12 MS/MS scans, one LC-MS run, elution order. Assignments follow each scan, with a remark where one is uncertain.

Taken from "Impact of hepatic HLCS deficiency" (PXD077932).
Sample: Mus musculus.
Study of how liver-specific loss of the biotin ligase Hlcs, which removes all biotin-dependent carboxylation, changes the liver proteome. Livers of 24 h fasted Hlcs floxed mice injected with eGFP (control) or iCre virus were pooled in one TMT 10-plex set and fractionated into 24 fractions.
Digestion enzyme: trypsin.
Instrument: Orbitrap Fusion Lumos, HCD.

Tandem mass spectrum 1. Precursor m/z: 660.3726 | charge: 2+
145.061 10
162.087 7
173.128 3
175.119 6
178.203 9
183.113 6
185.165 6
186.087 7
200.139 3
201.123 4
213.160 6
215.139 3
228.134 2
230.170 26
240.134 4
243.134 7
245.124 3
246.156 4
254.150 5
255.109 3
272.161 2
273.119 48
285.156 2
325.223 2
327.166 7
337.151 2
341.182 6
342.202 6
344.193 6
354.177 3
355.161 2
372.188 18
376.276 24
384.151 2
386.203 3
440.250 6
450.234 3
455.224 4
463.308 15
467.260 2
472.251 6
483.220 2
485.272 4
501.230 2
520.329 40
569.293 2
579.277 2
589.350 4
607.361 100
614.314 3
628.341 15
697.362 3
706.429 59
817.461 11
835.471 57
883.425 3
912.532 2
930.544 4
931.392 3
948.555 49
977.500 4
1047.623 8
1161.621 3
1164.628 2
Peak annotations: 376.28 y1+, 463.31 y2+, 520.33 y3+, 607.36 y4+, 706.43 y5+, 835.47 y6+, 948.56 y7+, 1047.62 y8+, 145.06 b2+, 273.12 b3+, 372.19 b4+, 485.27 b5+, 614.31 b6+, 589.35 y4-H2O+, 817.46 y6-H2O+, 930.54 y7-H2O+, 255.11 b3-H2O+, 354.18 b4-H2O+, 355.16 b4-NH3+, 467.26 b5-H2O+, 245.12 a3+, 344.19 a4+, 185.17 internal-VL-CO, 186.09 internal-GQ, 200.14 internal-QV-CO, 213.16 internal-VL, 215.14 internal-LE-CO, 228.13 internal-QV, 243.13 internal-LE, 285.16 internal-GQV, 342.20 internal-VLE, 230.17 tag ion
Rank 1: SGQVLEVSGSK[+229.1629]
Certainty: firm
Precursor mass error: +0.8 ppm | Share of listed intensity explained: 80% | Protein: V-type proton ATPase subunit B, brain isoform (Atp6v1b2, P62814)

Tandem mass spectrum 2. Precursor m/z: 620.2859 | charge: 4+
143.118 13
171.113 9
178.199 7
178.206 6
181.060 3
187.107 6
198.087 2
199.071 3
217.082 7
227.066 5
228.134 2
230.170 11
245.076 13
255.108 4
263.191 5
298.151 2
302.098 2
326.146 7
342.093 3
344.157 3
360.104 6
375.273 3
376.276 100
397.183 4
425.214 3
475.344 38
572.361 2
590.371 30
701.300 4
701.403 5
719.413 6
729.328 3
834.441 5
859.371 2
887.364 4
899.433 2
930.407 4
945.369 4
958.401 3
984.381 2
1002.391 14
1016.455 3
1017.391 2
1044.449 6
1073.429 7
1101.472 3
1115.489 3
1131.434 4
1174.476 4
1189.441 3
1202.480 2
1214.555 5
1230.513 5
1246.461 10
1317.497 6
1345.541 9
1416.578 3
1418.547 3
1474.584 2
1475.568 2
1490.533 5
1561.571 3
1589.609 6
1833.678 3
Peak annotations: 376.28 y1+, 475.34 y2+, 590.37 y3+, 719.41 y4+, 834.44 y5+, 171.11 b2+, 228.13 b3+, 899.43 b11+, 1214.56 b13+, 1002.39 b20++, 572.36 y3-H2O+, 701.40 y4-H2O+, 425.21 b6-H2O+, 143.12 a2+, 217.08 internal-ED-CO, 227.07 internal-ED-H2O, 245.08 internal-ED, 302.10 internal-GED, 342.09 internal-DED-H2O, 360.10 internal-DED, 230.17 tag ion
Rank 1: VAGGGTAGGDRWEGEDEDEDVK[+229.1629]
Certainty: good
Precursor mass error: -0.0 ppm | Share of listed intensity explained: 61%

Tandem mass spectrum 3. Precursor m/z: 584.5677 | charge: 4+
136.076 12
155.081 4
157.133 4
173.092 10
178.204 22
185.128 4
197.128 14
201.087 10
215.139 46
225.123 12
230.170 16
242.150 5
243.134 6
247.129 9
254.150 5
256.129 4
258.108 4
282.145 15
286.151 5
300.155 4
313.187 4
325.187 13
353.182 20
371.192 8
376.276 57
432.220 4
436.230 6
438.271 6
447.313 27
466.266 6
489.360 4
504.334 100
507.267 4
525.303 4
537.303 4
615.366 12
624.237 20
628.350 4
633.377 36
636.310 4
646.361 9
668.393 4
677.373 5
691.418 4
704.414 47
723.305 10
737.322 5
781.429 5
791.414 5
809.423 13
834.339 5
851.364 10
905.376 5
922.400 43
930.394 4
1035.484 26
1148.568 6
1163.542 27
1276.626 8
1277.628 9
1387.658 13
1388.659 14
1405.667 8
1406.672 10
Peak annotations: 376.28 y1+, 447.31 y2+, 504.33 y3+, 633.38 y4+, 704.41 y5+, 243.13 b2+, 300.16 b3+, 371.19 b4+, 1405.67 b14+, 615.37 y4-H2O+, 225.12 b2-H2O+, 282.15 b3-H2O+, 353.18 b4-H2O+, 466.27 b5-H2O+, 537.30 b6-H2O+, 1387.66 b14-H2O+, 215.14 a2+, 157.13 internal-AI-CO, 173.09 internal-AE-CO, 185.13 internal-AI, 201.09 internal-AE, 242.15 internal-IGA, 258.11 internal-AEG, 313.19 internal-IAQ, 436.23 internal-AQVH, 230.17 tag ion, 1388.66 b14-H2O+ M+1, 1406.67 b14+ M+1
Rank 1: EIGAIAQVHAENGDLIAEGAK[+229.1629]
Certainty: good
Precursor mass error: +1.5 ppm | Share of listed intensity explained: 60% | Protein: Dihydropyrimidinase (Dpys, Q9EQF5)

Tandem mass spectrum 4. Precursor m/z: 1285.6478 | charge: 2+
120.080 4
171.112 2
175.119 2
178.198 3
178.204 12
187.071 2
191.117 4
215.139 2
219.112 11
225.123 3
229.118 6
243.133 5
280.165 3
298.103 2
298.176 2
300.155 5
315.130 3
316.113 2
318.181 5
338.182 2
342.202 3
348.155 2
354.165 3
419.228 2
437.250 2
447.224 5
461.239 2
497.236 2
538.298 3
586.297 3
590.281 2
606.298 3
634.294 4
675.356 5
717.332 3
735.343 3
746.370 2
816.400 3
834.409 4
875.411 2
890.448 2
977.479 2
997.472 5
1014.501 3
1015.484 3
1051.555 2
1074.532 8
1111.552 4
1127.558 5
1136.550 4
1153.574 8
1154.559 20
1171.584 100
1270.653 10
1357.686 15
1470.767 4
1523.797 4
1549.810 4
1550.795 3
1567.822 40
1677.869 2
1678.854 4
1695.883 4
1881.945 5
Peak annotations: 175.12 y1+, 338.18 y2+, 437.25 y3+, 538.30 y4+, 675.36 y5+, 890.45 y7+, 977.48 y8+, 1074.53 y9+, 1171.58 y10+, 1270.65 y11+, 1357.69 y12+, 1470.77 y13+, 1567.82 y14+, 1695.88 y15+, 1881.95 y17+, 219.11 b2+, 318.18 b3+, 447.22 b4+, 746.37 b7+, 875.41 b8+, 1153.57 y10-H2O+, 1154.56 y10-NH3+, 1549.81 y14-H2O+, 1550.80 y14-NH3+, 1677.87 y15-H2O+, 1678.85 y15-NH3+, 191.12 a2+, 419.23 a4+, 171.11 internal-AV, 187.07 internal-EG, 215.14 internal-EL-CO, 225.12 internal-EL-H2O, 229.12 internal-VE, 243.13 internal-EL, 280.17 internal-PIS-H2O, 298.10 internal-EGE-H2O, 298.18 internal-PIS, 300.16 internal-AVE, 315.13 internal-GEQ, 316.11 internal-EGE, 342.20 internal-VEL, 497.24 internal-PPSTN, 634.29 internal-PPSTNH, 120.08 imm(F)
Rank 1: FAVELEGEQPISVPPSTNHTVYR
Certainty: firm
Precursor mass error: -0.1 ppm | Share of listed intensity explained: 82% | Protein: Delta-1-pyrroline-5-carboxylate dehydrogenase, mitochondrial (Aldh4a1, Q8CHT0)

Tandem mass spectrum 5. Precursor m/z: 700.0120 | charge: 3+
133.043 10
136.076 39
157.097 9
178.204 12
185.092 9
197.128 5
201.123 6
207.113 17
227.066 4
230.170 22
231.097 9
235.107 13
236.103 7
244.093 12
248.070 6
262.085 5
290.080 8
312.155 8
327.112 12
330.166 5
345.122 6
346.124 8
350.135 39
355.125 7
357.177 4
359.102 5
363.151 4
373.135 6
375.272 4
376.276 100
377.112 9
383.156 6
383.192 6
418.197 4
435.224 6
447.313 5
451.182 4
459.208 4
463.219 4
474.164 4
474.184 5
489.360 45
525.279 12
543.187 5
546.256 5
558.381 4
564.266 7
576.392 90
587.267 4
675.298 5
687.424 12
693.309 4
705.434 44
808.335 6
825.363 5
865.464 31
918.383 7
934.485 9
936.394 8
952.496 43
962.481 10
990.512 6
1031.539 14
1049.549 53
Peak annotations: 376.28 y1+, 489.36 y2+, 576.39 y3+, 705.43 y4+, 865.46 y5+, 952.50 y6+, 1049.55 y7+, 525.28 y7++, 235.11 b2+, 350.14 b3+, 463.22 b4+, 564.27 b5+, 693.31 b6+, 808.34 b7+, 936.39 b8+, 558.38 y3-H2O+, 687.42 y4-H2O+, 934.49 y6-H2O+, 1031.54 y7-H2O+, 546.26 b5-H2O+, 675.30 b6-H2O+, 918.38 b8-H2O+, 207.11 a2+, 435.22 a4+, 157.10 internal-PS-CO, 185.09 internal-PS, 201.12 internal-SL, 231.10 internal-TE, 244.09 internal-DQ, 248.07 internal-SC[+57.0215], 262.09 internal-C[+57.0215]E-CO, 290.08 internal-C[+57.0215]E, 312.16 internal-DLT-H2O, 327.11 internal-PSC[+57.0215]-H2O, 330.17 internal-DLT, 345.12 internal-PSC[+57.0215], 346.12 internal-TED, 355.13 internal-EDQ-H2O, 357.18 internal-DQL, 359.10 internal-SC[+57.0215]E-H2O, 373.14 internal-EDQ, 377.11 internal-SC[+57.0215]E, 459.21 internal-DLTE, 474.16 internal-PSC[+57.0215]E, 474.18 internal-TEDQ, 133.04 imm(C(cam)), 136.08 imm(Y), 230.17 tag ion
Rank 1: YADLTEDQLPSC[+57.0215]ESLK[+229.1629]
Certainty: firm
Precursor mass error: +0.1 ppm | Share of listed intensity explained: 90% | Protein: Phosphoglycerate mutase 1 (Pgam1, Q9DBJ1)

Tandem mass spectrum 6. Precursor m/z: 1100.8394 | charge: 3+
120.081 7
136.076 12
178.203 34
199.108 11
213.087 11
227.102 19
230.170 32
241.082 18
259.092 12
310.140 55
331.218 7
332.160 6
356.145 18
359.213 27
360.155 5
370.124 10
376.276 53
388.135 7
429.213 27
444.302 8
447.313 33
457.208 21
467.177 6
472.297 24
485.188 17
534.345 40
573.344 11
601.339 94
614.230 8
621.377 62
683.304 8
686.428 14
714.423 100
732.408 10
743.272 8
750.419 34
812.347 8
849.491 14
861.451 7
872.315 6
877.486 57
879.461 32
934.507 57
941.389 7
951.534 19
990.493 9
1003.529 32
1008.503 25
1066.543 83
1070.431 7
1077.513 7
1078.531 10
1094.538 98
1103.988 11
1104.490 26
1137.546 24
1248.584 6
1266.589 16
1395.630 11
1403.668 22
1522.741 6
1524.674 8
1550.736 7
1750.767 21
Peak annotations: 376.28 y1+, 447.31 y2+, 534.35 y3+, 621.38 y4+, 750.42 y5+, 879.46 y6+, 1008.50 y7+, 1137.55 y8+, 1266.59 y9+, 1395.63 y10+, 1524.67 y11+, 1750.77 y13+, 1103.99 y17++, 359.21 b1+, 472.30 b2+, 601.34 b3+, 714.42 b4+, 877.49 b5+, 934.51 b6+, 1094.54 b7+, 1403.67 b10+, 1550.74 b11+, 732.41 y5-H2O+, 861.45 y6-H2O+, 990.49 y7-H2O+, 1248.58 y9-H2O+, 331.22 a1+, 444.30 a2+, 573.34 a3+, 686.43 a4+, 849.49 a5+, 1066.54 a7+, 1522.74 a11+, 199.11 internal-PE-CO, 213.09 internal-PD, 227.10 internal-PE, 241.08 internal-EE-H2O, 259.09 internal-EE, 310.14 internal-PPD, 356.15 internal-PEE, 360.16 internal-PDF, 370.12 internal-EEE-H2O, 388.14 internal-EEE, 457.21 internal-PPDF, 485.19 internal-PEEE, 614.23 internal-PEEEE, 683.30 internal-PPDFPE, 743.27 internal-PEEEEE, 120.08 imm(F), 136.08 imm(Y), 230.17 tag ion, 1104.49 y17++ M+1
Rank 1: [+229.1629]-EIELYGC[+57.0215]PPDFPEEEEEEEESSAK[+229.1629]
Certainty: firm
Precursor mass error: +0.2 ppm | Share of listed intensity explained: 89% | Protein: Leucine--tRNA ligase, cytoplasmic (Lars1, Q8BMJ2)

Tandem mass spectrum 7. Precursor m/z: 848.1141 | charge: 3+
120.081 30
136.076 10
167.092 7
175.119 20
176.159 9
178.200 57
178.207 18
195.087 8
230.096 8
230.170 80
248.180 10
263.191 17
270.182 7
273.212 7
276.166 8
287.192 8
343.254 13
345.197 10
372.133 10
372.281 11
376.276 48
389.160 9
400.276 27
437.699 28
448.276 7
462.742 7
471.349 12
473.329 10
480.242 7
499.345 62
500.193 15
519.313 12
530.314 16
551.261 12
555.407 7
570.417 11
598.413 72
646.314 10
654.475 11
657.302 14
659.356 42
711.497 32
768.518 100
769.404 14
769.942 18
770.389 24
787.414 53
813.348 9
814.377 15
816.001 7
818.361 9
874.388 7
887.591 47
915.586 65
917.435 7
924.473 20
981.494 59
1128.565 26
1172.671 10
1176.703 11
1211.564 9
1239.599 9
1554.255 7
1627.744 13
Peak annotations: 376.28 y1+, 530.31 y3+, 659.36 y4+, 787.41 y5+, 924.47 y6+, 462.74 y6++, 981.49 y7+, 1128.57 y8+, 1627.74 y12+, 814.38 y12++, 287.19 b1+, 400.28 b2+, 499.35 b3+, 598.41 b4+, 711.50 b5+, 768.52 b6+, 915.59 b7+, 1172.67 b9+, 769.40 y5-H2O+, 770.39 y5-NH3+, 1239.60 y9-NH3+, 372.28 a2+, 471.35 a3+, 570.42 a4+, 887.59 a7+, 167.09 internal-GH-CO, 195.09 internal-GH, 270.18 internal-VLG, 372.13 internal-PC[+57.0215]N, 500.19 internal-PC[+57.0215]NQ, 120.08 imm(F), 230.17 tag ion
Rank 1: [+229.1629]-GLVVLGFPC[+57.0215]NQFGHQEN[-17.0265]GK[+229.1629]
Certainty: fair

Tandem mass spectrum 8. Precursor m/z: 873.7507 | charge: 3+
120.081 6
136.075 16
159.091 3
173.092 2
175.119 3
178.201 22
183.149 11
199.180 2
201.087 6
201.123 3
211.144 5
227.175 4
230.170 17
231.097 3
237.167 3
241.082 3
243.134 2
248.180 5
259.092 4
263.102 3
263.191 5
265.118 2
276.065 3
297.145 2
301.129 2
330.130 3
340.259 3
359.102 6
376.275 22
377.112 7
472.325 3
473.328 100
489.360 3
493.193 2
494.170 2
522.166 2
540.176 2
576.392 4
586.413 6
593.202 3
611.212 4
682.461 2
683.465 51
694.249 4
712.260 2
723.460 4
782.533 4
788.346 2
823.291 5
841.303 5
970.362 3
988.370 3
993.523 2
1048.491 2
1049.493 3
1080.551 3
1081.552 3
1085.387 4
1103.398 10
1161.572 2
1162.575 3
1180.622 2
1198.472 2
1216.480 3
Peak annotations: 376.28 y1+, 473.33 y2+, 237.17 y2++, 586.41 y3+, 683.47 y4+, 782.53 y5+, 276.07 b2+, 377.11 b3+, 540.18 b4+, 611.21 b5+, 712.26 b6+, 841.30 b7+, 988.37 b8+, 1103.40 b9+, 1216.48 b10+, 359.10 b3-H2O+, 522.17 b4-H2O+, 593.20 b5-H2O+, 694.25 b6-H2O+, 823.29 b7-H2O+, 970.36 b8-H2O+, 1085.39 b9-H2O+, 1198.47 b10-H2O+, 173.09 internal-AT, 183.15 internal-PL-CO, 201.09 internal-EA, 211.14 internal-PL, 231.10 internal-TE, 241.08 internal-EE-H2O, 243.13 internal-LE, 259.09 internal-EE, 263.10 internal-FD, 265.12 internal-TY, 330.13 internal-EAE, 493.19 internal-TEFD, 120.08 imm(F), 136.08 imm(Y), 230.17 tag ion
Rank 1: C[+57.0215]DTYATEFDLEAEEYVPLPK[+229.1629]
Certainty: firm
Precursor mass error: +0.1 ppm | Share of listed intensity explained: 79% | Protein: RuvB-like 1 (Ruvbl1, P60122)

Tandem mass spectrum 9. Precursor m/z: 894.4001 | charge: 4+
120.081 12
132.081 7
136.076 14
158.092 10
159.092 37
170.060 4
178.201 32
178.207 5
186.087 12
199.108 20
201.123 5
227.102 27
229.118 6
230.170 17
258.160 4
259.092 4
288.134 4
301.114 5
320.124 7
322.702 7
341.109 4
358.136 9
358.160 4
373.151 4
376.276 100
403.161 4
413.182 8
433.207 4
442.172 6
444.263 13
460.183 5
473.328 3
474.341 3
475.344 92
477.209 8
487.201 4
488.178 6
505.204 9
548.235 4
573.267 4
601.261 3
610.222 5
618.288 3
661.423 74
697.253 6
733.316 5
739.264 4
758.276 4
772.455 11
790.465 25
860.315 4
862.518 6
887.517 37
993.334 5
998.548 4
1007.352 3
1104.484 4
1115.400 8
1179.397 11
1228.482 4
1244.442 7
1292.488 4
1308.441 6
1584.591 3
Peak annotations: 376.28 y1+, 475.34 y2+, 661.42 y3+, 790.47 y4+, 887.52 y5+, 444.26 y5++, 186.09 b2+, 301.11 b3+, 358.14 b4+, 505.20 b5+, 618.29 b6+, 733.32 b7+, 1104.48 b10+, 322.70 y3-NH3++, 772.46 y4-H2O+, 998.55 y6-H2O+, 341.11 b4-NH3+, 488.18 b5-NH3+, 601.26 b6-NH3+, 158.09 a2+, 477.21 a5+, 199.11 internal-EP-CO, 201.12 internal-ID-CO, 227.10 internal-EP, 229.12 internal-ID, 259.09 internal-EE, 320.12 internal-DGF, 358.16 internal-DLE, 413.18 internal-PEW, 433.21 internal-DGFI, 487.20 internal-DLEE, 120.08 imm(F), 136.08 imm(Y), 159.09 imm(W), 230.17 tag ion
Rank 1: NADGFIDLEEYIGDM[+15.9949]YSHDGNADEPEWVK[+229.1629]
Certainty: good
Precursor mass error: -0.2 ppm | Share of listed intensity explained: 78% | Protein: Calumenin (Calu, O35887)

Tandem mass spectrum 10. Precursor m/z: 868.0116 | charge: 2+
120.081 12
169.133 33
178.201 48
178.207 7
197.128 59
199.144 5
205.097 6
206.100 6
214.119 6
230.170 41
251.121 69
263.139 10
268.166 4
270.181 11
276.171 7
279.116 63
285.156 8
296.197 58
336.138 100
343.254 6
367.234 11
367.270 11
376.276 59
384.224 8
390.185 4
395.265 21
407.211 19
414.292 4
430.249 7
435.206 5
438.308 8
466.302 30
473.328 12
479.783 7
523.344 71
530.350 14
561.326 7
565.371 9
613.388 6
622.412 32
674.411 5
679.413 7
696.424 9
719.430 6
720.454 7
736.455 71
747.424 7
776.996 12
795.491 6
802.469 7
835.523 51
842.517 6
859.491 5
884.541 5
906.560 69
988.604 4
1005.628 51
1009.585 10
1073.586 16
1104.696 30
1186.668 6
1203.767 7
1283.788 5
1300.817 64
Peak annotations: 376.28 y1+, 523.34 y2+, 622.41 y3+, 736.46 y4+, 835.52 y5+, 906.56 y6+, 1005.63 y7+, 1104.70 y8+, 1203.77 y9+, 1300.82 y10+, 279.12 b2+, 336.14 b3+, 435.21 b4+, 719.43 y4-NH3+, 988.60 y7-NH3+, 1283.79 y10-NH3+, 251.12 a2+, 407.21 a4+, 859.49 prec-NH3++, 169.13 internal-VP-CO, 197.13 internal-VP, 199.14 internal-VV, 205.10 internal-FG, 214.12 internal-VN, 270.18 internal-VVA, 285.16 internal-AVN, 296.20 internal-VPV, 384.22 internal-VAVN, 395.27 internal-VPVV, 466.30 internal-PVVVA, 565.37 internal-PVVVAV, 120.08 imm(F), 230.17 tag ion
Rank 1: MFGVPVVVAVNVFK[+229.1629]
Certainty: firm
Precursor mass error: -1.1 ppm | Share of listed intensity explained: 79% | Protein: C-1-tetrahydrofolate synthase, cytoplasmic (Mthfd1, Q922D8)

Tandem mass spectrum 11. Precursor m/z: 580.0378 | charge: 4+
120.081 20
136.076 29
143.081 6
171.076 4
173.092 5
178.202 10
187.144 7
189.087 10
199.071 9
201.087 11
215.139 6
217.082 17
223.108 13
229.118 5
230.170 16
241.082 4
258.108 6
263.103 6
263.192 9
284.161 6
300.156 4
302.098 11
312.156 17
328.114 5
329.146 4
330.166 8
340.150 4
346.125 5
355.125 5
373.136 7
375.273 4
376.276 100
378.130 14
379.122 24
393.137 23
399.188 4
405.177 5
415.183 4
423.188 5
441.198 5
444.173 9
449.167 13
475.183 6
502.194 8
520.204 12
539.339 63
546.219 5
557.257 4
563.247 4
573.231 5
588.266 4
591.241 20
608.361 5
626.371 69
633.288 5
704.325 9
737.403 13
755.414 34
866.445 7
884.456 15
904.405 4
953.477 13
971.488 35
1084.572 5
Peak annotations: 376.28 y1+, 539.34 y2+, 626.37 y3+, 755.41 y4+, 884.46 y5+, 971.49 y6+, 1084.57 y7+, 143.08 b2+, 405.18 b4+, 520.20 b5+, 591.24 b6+, 704.33 b7+, 904.41 b9+, 608.36 y3-H2O+, 737.40 y4-H2O+, 866.45 y5-H2O+, 953.48 y6-H2O+, 502.19 b5-H2O+, 573.23 b6-H2O+, 563.25 a6+, 173.09 internal-AE-CO, 187.14 internal-TL-CO, 189.09 internal-DT-CO, 199.07 internal-DT-H2O, 201.09 internal-AE, 215.14 internal-TL, 217.08 internal-DT, 229.12 internal-LD, 263.10 internal-FD, 300.16 internal-DAI, 302.10 internal-DDA, 312.16 internal-LDT-H2O, 328.11 internal-SEE-H2O, 330.17 internal-LDT, 346.13 internal-SEE, 378.13 internal-FDD, 415.18 internal-DDAI, 449.17 internal-AFDD, 120.08 imm(F), 136.08 imm(Y), 230.17 tag ion
Rank 1: AAFDDAIAELDTLSEESYK[+229.1629]
Certainty: firm
Precursor mass error: +0.4 ppm | Share of listed intensity explained: 79% | Protein: 14-3-3 protein epsilon (Ywhae, P62259)

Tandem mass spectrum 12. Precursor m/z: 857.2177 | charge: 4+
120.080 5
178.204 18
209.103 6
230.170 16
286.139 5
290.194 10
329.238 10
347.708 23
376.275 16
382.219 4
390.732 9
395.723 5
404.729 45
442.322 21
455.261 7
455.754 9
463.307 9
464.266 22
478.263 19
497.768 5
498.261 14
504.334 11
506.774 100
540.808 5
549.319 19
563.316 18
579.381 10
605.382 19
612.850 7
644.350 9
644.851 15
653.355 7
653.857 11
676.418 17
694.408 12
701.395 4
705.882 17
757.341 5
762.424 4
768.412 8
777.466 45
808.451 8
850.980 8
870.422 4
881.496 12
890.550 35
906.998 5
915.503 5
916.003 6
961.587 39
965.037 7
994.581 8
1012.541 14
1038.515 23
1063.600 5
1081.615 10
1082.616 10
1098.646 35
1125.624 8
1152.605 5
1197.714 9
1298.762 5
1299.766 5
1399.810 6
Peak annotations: 329.24 b1+, 442.32 b2+, 579.38 b3+, 290.19 b3++, 694.41 b4+, 347.71 b4++, 808.45 b5+, 404.73 b5++, 478.26 b6++, 1012.54 b7+, 506.77 b7++, 1125.62 b8+, 563.32 b8++, 612.85 b9++, 705.88 b11++, 762.42 b12++, 395.72 b5-H2O++, 497.77 b7-H2O++, 498.26 b7-NH3++, 286.14 internal-VEG, 120.08 imm(F), 230.17 tag ion
Rank 1: [+229.1629]-VIHDNFGIVEGLMTTVHAITATQK[+229.1629]TVDG
Certainty: good
Precursor mass error: -0.4 ppm | Share of listed intensity explained: 42% | Peptide ends: one end was not made by the enzyme